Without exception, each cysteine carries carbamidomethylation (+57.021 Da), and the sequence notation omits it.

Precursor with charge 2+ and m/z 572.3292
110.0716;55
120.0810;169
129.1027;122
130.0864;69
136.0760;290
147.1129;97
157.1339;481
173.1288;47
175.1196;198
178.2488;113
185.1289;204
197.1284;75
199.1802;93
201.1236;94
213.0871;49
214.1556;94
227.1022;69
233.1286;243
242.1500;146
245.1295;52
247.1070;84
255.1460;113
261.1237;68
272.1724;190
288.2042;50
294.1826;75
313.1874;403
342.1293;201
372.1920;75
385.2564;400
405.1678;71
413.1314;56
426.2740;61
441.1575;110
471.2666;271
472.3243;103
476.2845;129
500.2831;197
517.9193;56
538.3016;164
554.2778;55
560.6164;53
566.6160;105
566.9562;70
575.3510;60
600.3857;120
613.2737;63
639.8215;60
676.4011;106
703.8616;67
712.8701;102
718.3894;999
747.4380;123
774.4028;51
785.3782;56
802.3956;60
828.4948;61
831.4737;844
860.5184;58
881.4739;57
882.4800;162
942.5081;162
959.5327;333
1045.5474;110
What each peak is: imm F at 120.08, a2 at 157.13, y1 at 175.12, b2 at 185.13, LQ-28 internal at 214.16, LQ internal at 242.15, y2-17 at 255.15, y2 at 272.17, b3 at 313.19, y3 at 385.26, b4 at 426.27, y8-18^2 at 471.27, y4 at 500.28, y6 at 718.39, y7 at 831.47, y8-17 at 942.51, y8 at 959.53
ID: ALQLFADLPR
Confidence: very strong
Molecular formula: C53H86N14O14
Mass error: -0.8 ppm
Share of listed intensity explained: 55%
Cleavages seen: 7 of 9
Measured neutral mass: 1142.644 Da
Order taken from the database: A1-L2, F5-A6
Likely interfering peptide: ILSEPDTVIATVVTTR, 3+, precursor 572.33. Ions: y4 at 476.28, y5 at 575.35, y6 at 676.40, y7 at 747.44, y8 at 860.52

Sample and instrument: Sample species: Moorella thermoacetica ATCC 39073. Experimental condition: strain: ATCC 39073. The proteins were cleaved with trypsin. Precursors were fragmented using HCD; instrument: Orbitrap Fusion Lumos.